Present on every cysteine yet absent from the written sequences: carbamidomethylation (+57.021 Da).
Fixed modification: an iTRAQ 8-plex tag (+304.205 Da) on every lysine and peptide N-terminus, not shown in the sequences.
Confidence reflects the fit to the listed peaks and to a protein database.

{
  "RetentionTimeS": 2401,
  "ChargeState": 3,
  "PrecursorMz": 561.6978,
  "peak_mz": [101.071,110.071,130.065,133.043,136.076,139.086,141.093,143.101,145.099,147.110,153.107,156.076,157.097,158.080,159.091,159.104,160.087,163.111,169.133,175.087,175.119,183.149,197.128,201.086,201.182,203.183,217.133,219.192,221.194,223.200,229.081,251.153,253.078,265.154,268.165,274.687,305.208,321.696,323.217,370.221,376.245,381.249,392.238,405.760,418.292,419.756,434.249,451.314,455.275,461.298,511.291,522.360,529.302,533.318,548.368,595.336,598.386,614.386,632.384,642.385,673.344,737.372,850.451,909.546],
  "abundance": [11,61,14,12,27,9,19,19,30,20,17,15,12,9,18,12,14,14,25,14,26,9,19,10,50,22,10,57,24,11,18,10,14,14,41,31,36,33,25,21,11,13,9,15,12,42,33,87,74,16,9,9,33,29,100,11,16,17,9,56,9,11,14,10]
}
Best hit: SHLPVALLPK (confidence 0.99)
Mods: only the fixed ones
Error: +0.7 ppm
Share of listed intensity explained: 44%
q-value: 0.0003
Assignments:
mz,ion
110.071,H immonium
265.154,b2++
268.165,PVA internal
274.687,y2++
321.696,b3++
370.221,b4++
381.249,LPVA internal
392.238,b1
419.756,b5++
451.314,y1
455.275,b6++
511.291,b2-H2O
529.302,b2
548.368,y2
614.386,a3
642.385,b3
909.546,b6

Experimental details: Derived from Penaeus vannamei. Experimental condition: material: hepatopancreas; treatment: white spot syndrome virus infection; time: 12 h post infection. Digest: trypsin. Run on Q Exactive HF.